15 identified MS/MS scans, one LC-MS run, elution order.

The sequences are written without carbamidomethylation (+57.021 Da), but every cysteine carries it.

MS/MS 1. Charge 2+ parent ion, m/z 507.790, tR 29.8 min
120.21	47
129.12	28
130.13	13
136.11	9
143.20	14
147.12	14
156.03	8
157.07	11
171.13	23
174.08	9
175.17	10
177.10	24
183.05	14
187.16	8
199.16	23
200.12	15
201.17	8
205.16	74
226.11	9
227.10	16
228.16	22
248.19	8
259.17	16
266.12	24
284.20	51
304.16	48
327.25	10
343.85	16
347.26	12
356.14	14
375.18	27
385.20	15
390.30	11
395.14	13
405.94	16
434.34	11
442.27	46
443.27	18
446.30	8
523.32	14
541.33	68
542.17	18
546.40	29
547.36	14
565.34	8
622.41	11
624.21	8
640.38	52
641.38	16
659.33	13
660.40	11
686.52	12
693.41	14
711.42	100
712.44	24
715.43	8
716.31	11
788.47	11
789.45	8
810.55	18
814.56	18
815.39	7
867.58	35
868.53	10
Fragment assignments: 147.12 = y1 | 284.20 = y2 | 385.20 = y3 | 442.27 = y4 | 541.33 = y5 | 640.38 = y6 | 711.42 = y7 | 810.55 = y8 | 405.94 = y8++ | 867.58 = y9 | 434.34 = y9++ | 205.16 = b2 | 304.16 = b3 | 375.18 = b4 | 129.12 = y1-H2O | 523.32 = y5-H2O | 622.41 = y6-H2O | 693.41 = y7-H2O | 187.16 = b2-H2O | 177.10 = a2 | 347.26 = a4 | 443.27 = y4 isotope | 542.17 = y5 isotope | 641.38 = y6 isotope | 712.44 = y7 isotope
Call: FGVAVVGTHK (prob. 99%)
Mods: none
Cleavages seen: 9 of 9
Organism: Mycolicibacterium smegmatis
Neutral mass: 1013.565 Da
Stretches of unproven order: none

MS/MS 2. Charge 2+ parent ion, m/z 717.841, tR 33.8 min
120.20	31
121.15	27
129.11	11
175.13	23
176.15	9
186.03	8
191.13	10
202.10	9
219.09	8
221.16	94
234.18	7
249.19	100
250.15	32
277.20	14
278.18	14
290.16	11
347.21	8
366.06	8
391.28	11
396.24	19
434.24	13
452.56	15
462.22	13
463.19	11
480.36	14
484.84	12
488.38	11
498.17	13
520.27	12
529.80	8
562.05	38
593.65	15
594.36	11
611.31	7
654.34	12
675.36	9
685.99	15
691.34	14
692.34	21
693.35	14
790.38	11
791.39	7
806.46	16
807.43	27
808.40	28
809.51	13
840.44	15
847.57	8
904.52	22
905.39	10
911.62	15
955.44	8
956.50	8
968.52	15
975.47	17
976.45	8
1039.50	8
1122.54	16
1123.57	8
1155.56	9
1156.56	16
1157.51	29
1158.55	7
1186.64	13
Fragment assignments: 498.17 = y4 | 911.62 = y8 | 968.52 = y9 | 484.84 = y9++ | 1039.50 = y10 | 520.27 = y10++ | 1186.64 = y11 | 249.19 = b2 | 396.24 = b3 | 129.11 = y1-H2O | 277.20 = y2-NH3 | 221.16 = a2 | 120.20 = Imm-F
Call: TFFAGGDLKGM[Oxidation]M[Oxidation]K (prob. 99%)
Mods: oxidation on M11 and oxidation on M12
Cleavages seen: 5 of 12
Organism: Mycolicibacterium smegmatis
Neutral mass: 1433.667 Da
Stretches of unproven order: T1-F2, G6-K9, G10-K13

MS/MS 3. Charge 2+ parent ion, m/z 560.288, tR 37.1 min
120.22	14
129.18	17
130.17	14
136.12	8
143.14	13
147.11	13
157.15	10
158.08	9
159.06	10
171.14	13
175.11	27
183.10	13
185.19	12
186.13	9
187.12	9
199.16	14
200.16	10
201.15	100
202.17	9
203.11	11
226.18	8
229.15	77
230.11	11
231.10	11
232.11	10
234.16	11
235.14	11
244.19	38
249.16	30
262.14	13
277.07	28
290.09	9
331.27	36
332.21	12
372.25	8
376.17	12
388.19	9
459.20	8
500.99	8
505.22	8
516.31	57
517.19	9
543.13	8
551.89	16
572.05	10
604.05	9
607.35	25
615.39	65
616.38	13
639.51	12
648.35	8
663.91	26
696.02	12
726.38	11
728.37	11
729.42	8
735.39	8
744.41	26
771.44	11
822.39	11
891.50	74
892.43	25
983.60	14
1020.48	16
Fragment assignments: 147.11 = y1 | 244.19 = y2 | 331.27 = y3 | 459.20 = y4 | 516.31 = y5 | 615.39 = y6 | 744.41 = y7 | 891.50 = y8 | 1020.48 = y9 | 229.15 = b2 | 376.17 = b3 | 505.22 = b4 | 129.18 = y1-H2O | 226.18 = y2-H2O | 726.38 = y7-H2O | 771.44 = b7-H2O | 201.15 = a2 | 120.22 = Imm-F | 517.19 = y5 isotope | 616.38 = y6 isotope | 892.43 = y8 isotope
Call: VEFEVGQSPK (prob. 99%)
Mods: none
Cleavages seen: 9 of 9
Organism: Mycolicibacterium smegmatis
Neutral mass: 1118.561 Da
Stretches of unproven order: none

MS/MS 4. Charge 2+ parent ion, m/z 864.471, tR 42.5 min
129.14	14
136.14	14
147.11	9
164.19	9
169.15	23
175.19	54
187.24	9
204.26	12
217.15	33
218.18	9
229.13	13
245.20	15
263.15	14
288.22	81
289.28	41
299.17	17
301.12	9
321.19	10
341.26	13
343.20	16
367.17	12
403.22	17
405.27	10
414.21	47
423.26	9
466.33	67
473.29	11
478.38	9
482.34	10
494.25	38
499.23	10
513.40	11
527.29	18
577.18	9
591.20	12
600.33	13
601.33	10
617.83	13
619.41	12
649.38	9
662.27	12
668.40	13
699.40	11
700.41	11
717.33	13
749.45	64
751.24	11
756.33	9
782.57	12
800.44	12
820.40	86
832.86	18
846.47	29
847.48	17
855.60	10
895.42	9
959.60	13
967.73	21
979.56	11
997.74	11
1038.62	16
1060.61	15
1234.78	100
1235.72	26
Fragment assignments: 175.19 = y1 | 288.22 = y2 | 668.40 = y6 | 967.73 = y8 | 1038.62 = y9 | 1234.78 = y11 | 494.25 = b5 | 591.20 = b6 | 1060.61 = b10 | 341.26 = y3-H2O | 513.40 = y5-H2O | 466.33 = a5 | 855.60 = p-H2O++ | 1235.72 = y11 isotope
Call: VAEGHPVAWIHATALR (prob. 90%)
Mods: none
Cleavages seen: 7 of 15
Organism: Mycolicibacterium smegmatis
Neutral mass: 1726.927 Da
Stretches of unproven order: V1-H5, W9-I10, H11-A14

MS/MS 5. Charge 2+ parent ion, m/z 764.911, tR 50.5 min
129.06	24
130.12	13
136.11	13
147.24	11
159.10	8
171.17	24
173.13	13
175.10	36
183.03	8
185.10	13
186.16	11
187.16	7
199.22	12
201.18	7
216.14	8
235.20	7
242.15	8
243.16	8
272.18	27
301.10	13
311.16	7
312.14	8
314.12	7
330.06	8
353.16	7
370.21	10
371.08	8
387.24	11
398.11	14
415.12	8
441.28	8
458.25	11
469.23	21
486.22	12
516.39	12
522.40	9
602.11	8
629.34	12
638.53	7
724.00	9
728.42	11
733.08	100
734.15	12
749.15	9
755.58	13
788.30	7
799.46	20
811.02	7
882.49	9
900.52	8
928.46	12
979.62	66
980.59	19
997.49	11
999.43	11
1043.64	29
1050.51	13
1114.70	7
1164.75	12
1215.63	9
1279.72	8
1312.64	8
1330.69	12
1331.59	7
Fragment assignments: 175.10 = y1 | 387.24 = y3 | 516.39 = y4 | 629.34 = y5 | 728.42 = y6 | 799.46 = y7 | 1043.64 = y9 | 522.40 = y9++ | 1114.70 = y10 | 301.10 = b3 | 415.12 = b4 | 486.22 = b5 | 900.52 = b9 | 370.21 = y3-NH3 | 398.11 = b4-NH3 | 469.23 = b5-NH3 | 882.49 = b9-H2O | 458.25 = a5
Call: KGDNAPM[Oxidation]AVIELVR (prob. 99%)
Mods: oxidation on M7
Cleavages seen: 9 of 13
Organism: Mycolicibacterium smegmatis
Neutral mass: 1527.807 Da
Stretches of unproven order: K1-D3, P6-M7, L12-V13

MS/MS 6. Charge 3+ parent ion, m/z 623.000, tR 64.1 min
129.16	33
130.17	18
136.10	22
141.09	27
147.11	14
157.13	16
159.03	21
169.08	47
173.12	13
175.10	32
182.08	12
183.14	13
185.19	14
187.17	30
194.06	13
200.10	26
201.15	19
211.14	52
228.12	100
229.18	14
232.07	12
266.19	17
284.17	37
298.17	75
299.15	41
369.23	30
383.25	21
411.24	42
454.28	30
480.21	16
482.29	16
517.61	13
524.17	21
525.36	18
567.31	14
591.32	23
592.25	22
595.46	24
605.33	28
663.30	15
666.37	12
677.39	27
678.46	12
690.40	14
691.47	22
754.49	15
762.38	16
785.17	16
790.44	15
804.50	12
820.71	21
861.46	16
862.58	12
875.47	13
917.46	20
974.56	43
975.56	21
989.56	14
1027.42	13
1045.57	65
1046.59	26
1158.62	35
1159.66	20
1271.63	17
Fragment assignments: 147.11 = y1 | 284.17 = y2 | 383.25 = y3 | 454.28 = y4 | 591.32 = y5 | 754.49 = y6 | 917.46 = y7 | 974.56 = y8 | 1045.57 = y9 | 1158.62 = y10 | 1271.63 = y11 | 785.17 = y14++ | 820.71 = y15++ | 228.12 = b2 | 129.16 = y1-H2O | 266.19 = y2-H2O | 211.14 = b2-NH3 | 691.47 = b7-H2O | 804.50 = b8-H2O | 200.10 = a2 | 875.47 = b9-H2O or y16-H2O++ | 136.10 = Imm-Y | 975.56 = y8 isotope | 1046.59 = y9 isotope | 1159.66 = y10 isotope
Call: VQAPAELLAGYYHAVHK (prob. 99%)
Mods: none
Cleavages seen: 13 of 16
Organism: Mycolicibacterium smegmatis
Neutral mass: 1865.978 Da
Stretches of unproven order: V1-Q2, P4-E6

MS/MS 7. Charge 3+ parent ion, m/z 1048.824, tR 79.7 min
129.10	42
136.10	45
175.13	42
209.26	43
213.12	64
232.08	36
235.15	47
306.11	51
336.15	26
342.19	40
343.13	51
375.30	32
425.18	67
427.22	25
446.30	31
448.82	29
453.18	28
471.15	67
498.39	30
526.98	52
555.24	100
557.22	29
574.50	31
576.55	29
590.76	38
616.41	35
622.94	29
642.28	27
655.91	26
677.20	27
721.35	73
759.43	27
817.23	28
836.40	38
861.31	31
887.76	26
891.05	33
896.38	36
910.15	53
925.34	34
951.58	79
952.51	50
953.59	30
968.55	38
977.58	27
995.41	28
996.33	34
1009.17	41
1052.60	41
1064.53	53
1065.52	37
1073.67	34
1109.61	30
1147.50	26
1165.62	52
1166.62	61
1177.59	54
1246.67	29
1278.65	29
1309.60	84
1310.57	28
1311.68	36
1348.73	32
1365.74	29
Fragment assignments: 175.13 = y1 | 232.08 = y2 | 446.30 = y4 | 574.50 = y5 | 721.35 = y6 | 836.40 = y7 | 951.58 = y8 | 1064.53 = y9 | 1165.62 = y10 | 1278.65 = y11 | 1365.74 = y12 | 336.15 = b3 | 375.30 = b6++ | 896.38 = b7 | 448.82 = b7++ | 995.41 = b8 | 498.39 = b8++ | 1052.60 = b9 | 526.98 = b9++ | 1109.61 = b10 | 555.24 = b10++ | 590.76 = b11++ | 1309.60 = b12 | 622.94 = b17+++ | 557.22 = y5-NH3 | 1147.50 = y10-H2O | 952.51 = y8 isotope | 1065.52 = y9 isotope | 1310.57 = b12 isotope
Call: HVVHFEM[Oxidation]VGGAEPDEESLTLDDFQTLGR (prob. 99%)
Mods: oxidation on M7
Cleavages seen: 19 of 27
Organism: Mycolicibacterium smegmatis
Neutral mass: 3143.450 Da
Stretches of unproven order: H1-V3, H4-E6, P13-E16, T25-L26

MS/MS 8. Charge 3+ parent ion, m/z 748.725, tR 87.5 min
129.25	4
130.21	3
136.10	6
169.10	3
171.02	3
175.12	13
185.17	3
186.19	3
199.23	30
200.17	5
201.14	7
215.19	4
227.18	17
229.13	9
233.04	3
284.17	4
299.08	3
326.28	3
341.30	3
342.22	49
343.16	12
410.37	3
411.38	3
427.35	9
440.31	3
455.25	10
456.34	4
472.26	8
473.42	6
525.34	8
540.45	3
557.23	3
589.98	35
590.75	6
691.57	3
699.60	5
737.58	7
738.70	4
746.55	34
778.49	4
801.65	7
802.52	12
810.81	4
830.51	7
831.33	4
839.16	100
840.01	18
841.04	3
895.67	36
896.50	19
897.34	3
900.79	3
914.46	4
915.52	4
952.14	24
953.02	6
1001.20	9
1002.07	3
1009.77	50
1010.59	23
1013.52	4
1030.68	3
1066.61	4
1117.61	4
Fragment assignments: 175.12 = y1 | 778.49 = y7 | 589.98 = y10++ | 746.55 = y13++ | 839.16 = y15++ | 895.67 = y16++ | 952.14 = y17++ | 1009.77 = y18++ | 227.18 = b2 | 342.22 = b3 | 455.25 = b4 | 1066.61 = b10 | 199.23 = a2 | 427.35 = a4
Call: LLDLLGQPTDERDFSAIANR (prob. 99%)
Mods: none
Cleavages seen: 8 of 19
Organism: Mycolicibacterium smegmatis
Neutral mass: 2243.153 Da
Stretches of unproven order: G6-Q7, P8-D10, E11-D13, F14-N19

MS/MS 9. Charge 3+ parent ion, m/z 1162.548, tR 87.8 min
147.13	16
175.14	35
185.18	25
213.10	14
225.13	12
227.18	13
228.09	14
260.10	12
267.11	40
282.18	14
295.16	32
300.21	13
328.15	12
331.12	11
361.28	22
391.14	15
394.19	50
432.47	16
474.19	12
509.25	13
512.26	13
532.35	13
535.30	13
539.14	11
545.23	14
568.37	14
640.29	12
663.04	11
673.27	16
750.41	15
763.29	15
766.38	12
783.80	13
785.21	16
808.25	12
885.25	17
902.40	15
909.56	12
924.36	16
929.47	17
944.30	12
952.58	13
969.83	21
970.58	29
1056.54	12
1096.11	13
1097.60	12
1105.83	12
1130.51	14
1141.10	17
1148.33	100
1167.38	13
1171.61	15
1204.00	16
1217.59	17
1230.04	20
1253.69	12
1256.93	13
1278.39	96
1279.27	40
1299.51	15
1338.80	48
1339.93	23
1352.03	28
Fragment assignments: 175.14 = y1 | 1338.80 = y12 | 885.25 = y16++ | 1056.54 = y20++ | 1148.33 = y22++ | 1230.04 = y23++ | 1278.39 = y24++ | 1352.03 = y25++ | 295.16 = b2 | 394.19 = b3 | 228.09 = y2-H2O | 391.14 = y3-H2O | 267.11 = a2 | 1339.93 = y12 isotope
Call: M[Oxidation]FVQDM[Oxidation]FPYPSGDGLHVGHPLGYIATDVYAR (prob. 90%)
Mods: oxidation on M1 and oxidation on M6
Cleavages seen: 10 of 30
Organism: Mycolicibacterium smegmatis
Neutral mass: 3484.622 Da
Stretches of unproven order: M1-F2, Q4-M6, P10-S11, G12-L15, H16-H19, P20-A30

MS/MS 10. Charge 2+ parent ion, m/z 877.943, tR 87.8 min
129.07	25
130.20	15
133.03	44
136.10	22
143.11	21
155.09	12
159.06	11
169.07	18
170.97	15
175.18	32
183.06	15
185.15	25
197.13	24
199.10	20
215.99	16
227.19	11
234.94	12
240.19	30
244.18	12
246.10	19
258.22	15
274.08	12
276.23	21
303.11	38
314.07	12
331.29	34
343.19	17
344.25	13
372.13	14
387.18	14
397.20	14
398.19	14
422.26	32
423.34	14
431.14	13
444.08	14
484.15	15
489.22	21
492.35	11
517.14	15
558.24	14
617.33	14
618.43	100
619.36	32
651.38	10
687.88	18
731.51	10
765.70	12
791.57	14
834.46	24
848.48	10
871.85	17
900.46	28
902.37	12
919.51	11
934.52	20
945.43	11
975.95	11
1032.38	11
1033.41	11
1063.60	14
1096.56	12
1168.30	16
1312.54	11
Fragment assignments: 422.26 = y3 | 618.43 = y5 | 834.46 = y7 | 1096.56 = y9 | 170.97 = b2 | 331.29 = b3 | 444.08 = b4 | 129.07 = y1-H2O | 258.22 = y2-NH3 | 143.11 = a2 | 303.11 = a3 | 136.10 = Imm-Y | 619.36 = y5 isotope
Call: GLCLTNYVTDPVFQK (prob. 99%)
Mods: only the fixed ones
Cleavages seen: 7 of 14
Organism: Mycolicibacterium smegmatis
Neutral mass: 1753.871 Da
Stretches of unproven order: G1-L2, T5-N6, Y7-V8, T9-D10, P11-V12, F13-K15

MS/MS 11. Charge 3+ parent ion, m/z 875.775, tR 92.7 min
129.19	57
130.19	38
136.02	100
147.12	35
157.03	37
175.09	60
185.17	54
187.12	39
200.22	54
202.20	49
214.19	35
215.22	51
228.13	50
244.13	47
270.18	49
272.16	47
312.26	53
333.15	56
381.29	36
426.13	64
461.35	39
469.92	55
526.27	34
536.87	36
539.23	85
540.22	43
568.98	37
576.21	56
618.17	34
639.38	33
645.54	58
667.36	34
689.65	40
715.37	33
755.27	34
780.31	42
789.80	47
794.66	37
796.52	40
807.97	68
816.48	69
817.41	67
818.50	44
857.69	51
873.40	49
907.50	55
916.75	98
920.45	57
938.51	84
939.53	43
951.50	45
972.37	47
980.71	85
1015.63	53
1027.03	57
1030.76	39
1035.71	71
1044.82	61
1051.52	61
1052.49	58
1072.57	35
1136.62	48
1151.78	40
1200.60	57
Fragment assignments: 175.09 = y1 | 526.27 = y4 | 1015.63 = y9 | 1072.57 = y10 | 1200.60 = y12 | 667.36 = b6 | 938.51 = b9 | 469.92 = b9++ | 1051.52 = b10 | 270.18 = y2-H2O | 780.31 = b7 or b23+++ | 939.53 = b9 isotope
Call: SLDHDVLSALVQFGAGPSSM[Oxidation]AHTIR (prob. 90%)
Mods: oxidation on M20
Cleavages seen: 8 of 24
Organism: Mycolicibacterium smegmatis
Neutral mass: 2624.303 Da
Stretches of unproven order: S1-V6, L7-A9, V11-F13, G14-A15, P17-A21, H22-I24

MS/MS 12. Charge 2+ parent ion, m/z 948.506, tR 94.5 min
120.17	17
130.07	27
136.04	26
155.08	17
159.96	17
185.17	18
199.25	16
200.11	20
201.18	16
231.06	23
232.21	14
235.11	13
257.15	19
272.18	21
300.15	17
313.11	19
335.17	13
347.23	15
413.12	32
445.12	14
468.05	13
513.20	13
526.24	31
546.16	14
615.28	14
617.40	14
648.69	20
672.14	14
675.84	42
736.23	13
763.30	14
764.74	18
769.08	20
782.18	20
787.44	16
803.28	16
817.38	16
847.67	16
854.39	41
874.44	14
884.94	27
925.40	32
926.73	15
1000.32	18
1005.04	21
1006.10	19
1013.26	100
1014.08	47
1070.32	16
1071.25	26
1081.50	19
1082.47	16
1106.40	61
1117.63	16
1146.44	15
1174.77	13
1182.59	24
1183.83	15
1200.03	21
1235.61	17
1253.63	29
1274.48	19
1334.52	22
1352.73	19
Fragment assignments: 854.39 = y7 | 925.40 = y8 | 1081.50 = y10 | 1182.59 = y11 | 1253.63 = y12 | 1352.73 = y13 | 231.06 = b2 | 1235.61 = y12-H2O | 413.12 = b4-H2O | 526.24 = b5-H2O | 615.28 = a6 | 787.44 = a8 | 120.17 = Imm-F | 136.04 = Imm-Y | 1082.47 = y10 isotope
Call: MVLSIVATGVAPGSFYQR (prob. 90%)
Mods: none
Cleavages seen: 7 of 17
Organism: Mycolicibacterium smegmatis
Neutral mass: 1894.997 Da
Stretches of unproven order: M1-V2, L3-I5, G9-V10, P12-R18

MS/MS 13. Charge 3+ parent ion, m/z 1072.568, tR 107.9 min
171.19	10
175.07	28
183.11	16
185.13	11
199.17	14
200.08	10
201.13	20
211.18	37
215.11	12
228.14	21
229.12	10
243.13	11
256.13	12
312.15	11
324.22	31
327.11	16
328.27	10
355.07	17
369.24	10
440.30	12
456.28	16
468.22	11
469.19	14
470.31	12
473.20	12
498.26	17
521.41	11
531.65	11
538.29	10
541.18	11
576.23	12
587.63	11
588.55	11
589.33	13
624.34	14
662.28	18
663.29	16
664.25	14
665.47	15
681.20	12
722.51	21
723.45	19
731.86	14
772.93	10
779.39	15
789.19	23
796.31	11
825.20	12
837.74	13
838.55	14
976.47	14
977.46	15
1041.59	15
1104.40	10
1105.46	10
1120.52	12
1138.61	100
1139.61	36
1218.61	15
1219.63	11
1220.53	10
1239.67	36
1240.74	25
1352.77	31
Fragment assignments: 175.07 = y1 | 662.28 = y6 | 1104.40 = y10 | 211.18 = b2 | 312.15 = b3 | 369.24 = b4 | 468.22 = b5 | 183.11 = a2 | 440.30 = a5
Call: IPTGVQITHLNLATNVVQVIEALEGEEGDR (prob. 90%)
Mods: none
Cleavages seen: 7 of 29
Organism: Mycolicibacterium smegmatis
Neutral mass: 3214.682 Da
Stretches of unproven order: I1-P2, Q6-I20, E21-E24, G25-D29

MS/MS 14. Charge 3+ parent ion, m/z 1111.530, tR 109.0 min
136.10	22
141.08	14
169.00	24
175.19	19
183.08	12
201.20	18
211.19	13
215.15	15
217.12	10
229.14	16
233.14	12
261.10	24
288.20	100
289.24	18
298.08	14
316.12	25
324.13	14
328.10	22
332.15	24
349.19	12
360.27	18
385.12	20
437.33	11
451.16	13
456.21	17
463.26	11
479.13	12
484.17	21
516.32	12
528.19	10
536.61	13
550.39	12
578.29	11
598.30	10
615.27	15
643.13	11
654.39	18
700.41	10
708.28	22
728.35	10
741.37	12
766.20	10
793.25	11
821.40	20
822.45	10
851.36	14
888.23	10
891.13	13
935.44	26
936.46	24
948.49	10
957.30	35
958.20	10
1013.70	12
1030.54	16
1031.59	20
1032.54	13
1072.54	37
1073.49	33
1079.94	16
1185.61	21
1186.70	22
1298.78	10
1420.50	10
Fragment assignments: 175.19 = y1 | 288.20 = y2 | 550.39 = y4 | 708.28 = y6 | 821.40 = y7 | 935.44 = y8 | 1072.54 = y9 | 1185.61 = y10 | 1298.78 = y11 | 957.30 = y17++ | 1013.70 = y18++ | 261.10 = b2 | 332.15 = b3 | 479.13 = b4 | 741.37 = b6 | 888.23 = b7 | 1420.50 = b12 | 233.14 = a2 | 598.30 = a5 | 822.45 = y7 isotope
Call: YPAFFDM[Oxidation]AYNALPDDGVMLLHNITGFDLR (prob. 99%)
Mods: oxidation on M7
Cleavages seen: 16 of 28
Organism: Mycolicibacterium smegmatis
Neutral mass: 3331.568 Da
Stretches of unproven order: Y1-P2, F5-D6, A8-A11, P13-M18, T24-G25, F26-D27

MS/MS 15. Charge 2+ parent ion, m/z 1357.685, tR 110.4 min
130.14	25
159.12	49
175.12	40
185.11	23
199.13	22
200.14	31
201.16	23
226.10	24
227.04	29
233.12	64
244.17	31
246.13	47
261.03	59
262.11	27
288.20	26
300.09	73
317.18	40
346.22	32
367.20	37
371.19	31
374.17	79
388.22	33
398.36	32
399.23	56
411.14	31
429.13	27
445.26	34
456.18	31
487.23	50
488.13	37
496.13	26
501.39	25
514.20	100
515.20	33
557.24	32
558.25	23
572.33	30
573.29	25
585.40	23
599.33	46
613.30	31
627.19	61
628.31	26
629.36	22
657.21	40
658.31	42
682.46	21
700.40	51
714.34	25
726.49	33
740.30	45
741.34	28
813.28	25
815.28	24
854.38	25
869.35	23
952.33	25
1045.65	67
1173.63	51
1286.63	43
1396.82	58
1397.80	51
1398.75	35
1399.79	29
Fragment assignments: 175.12 = y1 | 246.13 = y2 | 317.18 = y3 | 388.22 = y4 | 501.39 = y5 | 572.33 = y6 | 700.40 = y7 | 815.28 = y8 | 1045.65 = y10 | 1173.63 = y11 | 1286.63 = y12 | 1399.79 = y13 | 599.33 = b6 | 714.34 = b7 | 813.28 = b8 | 682.46 = y7-H2O | 367.20 = b4-H2O
Call: AEPSDVDVLFNQLLQTEDQALAAAR (prob. 99%)
Mods: none
Cleavages seen: 15 of 24
Organism: Mycolicibacterium smegmatis
Neutral mass: 2713.355 Da
Stretches of unproven order: A1-V6, L9-Q12, T16-E17

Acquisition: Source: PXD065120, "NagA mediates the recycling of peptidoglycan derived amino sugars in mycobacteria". Organism: Mycolicibacterium smegmatis. Sample details: material: whole cells; medium: Middlebrook 7H9; time: mid-exponential phase (OD600 0.8); genotype: nagA deletion mutant. Peptides were produced with trypsin as the protease. MS/MS acquired on Orbitrap Fusion. Fragments were measured at unit resolution, so match them within 0.5 m/z.